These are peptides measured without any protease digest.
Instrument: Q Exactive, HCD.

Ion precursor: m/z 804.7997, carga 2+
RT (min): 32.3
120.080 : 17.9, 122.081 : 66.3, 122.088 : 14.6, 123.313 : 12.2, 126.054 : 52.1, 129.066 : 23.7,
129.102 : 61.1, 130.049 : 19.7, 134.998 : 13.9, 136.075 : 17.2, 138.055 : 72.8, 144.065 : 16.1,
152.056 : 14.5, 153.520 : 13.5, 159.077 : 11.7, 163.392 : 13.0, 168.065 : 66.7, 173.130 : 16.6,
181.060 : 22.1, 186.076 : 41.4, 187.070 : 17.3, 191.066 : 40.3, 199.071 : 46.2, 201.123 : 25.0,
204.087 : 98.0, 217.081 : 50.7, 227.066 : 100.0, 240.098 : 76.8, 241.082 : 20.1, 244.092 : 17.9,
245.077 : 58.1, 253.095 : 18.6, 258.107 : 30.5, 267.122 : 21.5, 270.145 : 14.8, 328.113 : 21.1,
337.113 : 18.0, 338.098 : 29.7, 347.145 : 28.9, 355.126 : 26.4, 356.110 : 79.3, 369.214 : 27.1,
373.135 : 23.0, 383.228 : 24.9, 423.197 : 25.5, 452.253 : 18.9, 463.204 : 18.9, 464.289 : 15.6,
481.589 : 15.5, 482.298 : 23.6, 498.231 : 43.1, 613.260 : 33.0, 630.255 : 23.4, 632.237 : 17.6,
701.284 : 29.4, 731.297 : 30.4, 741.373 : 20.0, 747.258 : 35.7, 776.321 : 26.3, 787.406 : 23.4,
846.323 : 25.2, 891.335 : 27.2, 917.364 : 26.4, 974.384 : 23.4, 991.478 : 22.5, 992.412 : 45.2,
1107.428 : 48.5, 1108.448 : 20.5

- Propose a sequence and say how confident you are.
  - EDEQDTDYDHVADG (confident)

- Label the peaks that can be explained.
  136.075: immonium Y
191.066: y2
217.081: a2
227.066: b2-H2O
244.092: y3-H2O
245.077: b2
355.126: int(DEQ-H2O)
356.110: b3-H2O
373.135: int(DEQ)
423.197: int(DHVA)
498.231: y5
613.260: y6
776.321: y7
891.335: y8
974.384: y9-H2O
1107.428: y10

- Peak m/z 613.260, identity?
  m/z 613.260, ion y6, the last 6 residues (DHVADG), charge 1+.

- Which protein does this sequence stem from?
  Protein tyrosine phosphatase receptor type C-associated protein (PTPRCAP, Q14761), residues 108 to 121.

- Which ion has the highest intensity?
  The ion at m/z 227.066 is b2-H2O, corresponding to the first 2 residues (ED), charge 1+ after loss of water.